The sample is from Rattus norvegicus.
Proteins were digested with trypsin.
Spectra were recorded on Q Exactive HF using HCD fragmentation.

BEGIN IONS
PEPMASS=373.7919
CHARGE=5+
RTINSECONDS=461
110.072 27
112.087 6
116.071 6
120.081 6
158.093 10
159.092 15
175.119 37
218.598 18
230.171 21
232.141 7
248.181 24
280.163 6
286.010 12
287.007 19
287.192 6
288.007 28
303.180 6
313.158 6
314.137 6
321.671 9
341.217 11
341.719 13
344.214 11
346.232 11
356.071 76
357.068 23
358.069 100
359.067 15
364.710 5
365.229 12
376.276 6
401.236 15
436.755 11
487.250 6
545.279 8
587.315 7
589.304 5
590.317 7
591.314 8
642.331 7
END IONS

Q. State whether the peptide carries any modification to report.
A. Yes; a TMT 6/10/11-plex tag on the N-terminus.

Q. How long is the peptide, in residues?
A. 17 amino acid residues.

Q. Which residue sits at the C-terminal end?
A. Arginine [R].

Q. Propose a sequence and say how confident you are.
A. [+229.1629]-GGGWAPHHGHPGGQAGR 99%

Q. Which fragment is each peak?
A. y1 at 175.119 | y2 at 232.141 | y3 at 303.180 | y6 at 545.279 | y7 at 642.331 | y7^2 at 321.671 | b1 at 287.192 | b2 at 344.214 | b3 at 401.236 | b4 at 587.315 | y1-NH3 at 158.093 | y7-NH3^2 at 313.158 | immonium H at 110.072 | immonium R-NH3 at 112.087 | immonium W at 159.092 | intact tag at 230.171

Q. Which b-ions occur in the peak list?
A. b1, b2, b3 and b4.

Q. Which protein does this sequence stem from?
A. AT hook, DNA binding motif, containing 1 (Ahdc1, D4A5R3), residues 769 to 785.